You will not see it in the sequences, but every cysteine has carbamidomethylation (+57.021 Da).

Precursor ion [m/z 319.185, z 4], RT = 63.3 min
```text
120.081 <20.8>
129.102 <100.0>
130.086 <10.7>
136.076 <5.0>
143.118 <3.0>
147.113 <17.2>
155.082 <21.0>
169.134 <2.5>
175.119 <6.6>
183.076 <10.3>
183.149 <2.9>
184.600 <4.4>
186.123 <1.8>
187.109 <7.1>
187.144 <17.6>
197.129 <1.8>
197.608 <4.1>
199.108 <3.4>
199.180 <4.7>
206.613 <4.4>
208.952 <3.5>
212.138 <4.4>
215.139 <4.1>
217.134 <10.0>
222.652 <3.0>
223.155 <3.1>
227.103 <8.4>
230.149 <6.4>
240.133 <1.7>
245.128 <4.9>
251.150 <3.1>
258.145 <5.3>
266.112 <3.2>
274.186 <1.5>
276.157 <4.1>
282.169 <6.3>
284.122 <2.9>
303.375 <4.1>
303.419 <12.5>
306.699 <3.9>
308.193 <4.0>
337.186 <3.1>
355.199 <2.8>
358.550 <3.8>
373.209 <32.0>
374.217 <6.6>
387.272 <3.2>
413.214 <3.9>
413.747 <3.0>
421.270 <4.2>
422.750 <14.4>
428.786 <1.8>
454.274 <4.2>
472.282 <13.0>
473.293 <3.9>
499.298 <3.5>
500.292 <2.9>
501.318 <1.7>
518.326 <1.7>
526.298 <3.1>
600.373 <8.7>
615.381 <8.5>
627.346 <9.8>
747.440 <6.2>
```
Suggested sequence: EATKPFKVPEK [very strong, 99%]
Modifications: none | Calculated monoisotopic mass: 1272.7078 Da | Matched intensity: 55% | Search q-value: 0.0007 | Order not shown by the fragments: E1-A2, T3-K4
Peak labels:
147.113  y1
276.157  y2
373.209  y3
187.109  y3^2
472.282  y4
600.373  y5
747.440  y6
422.750  y7^2
282.169  y7^3
358.550  y9^3
129.102  y1-18
130.086  y1-17
258.145  y2-18
355.199  y3-18
413.747  y7-18^2
183.076  b2-18
284.122  b3-18
206.613  b4-18^2
501.318  int(KPFK)
120.081  imm F

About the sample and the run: Digestion was done with trypsin. Peptide fragmentation: HCD.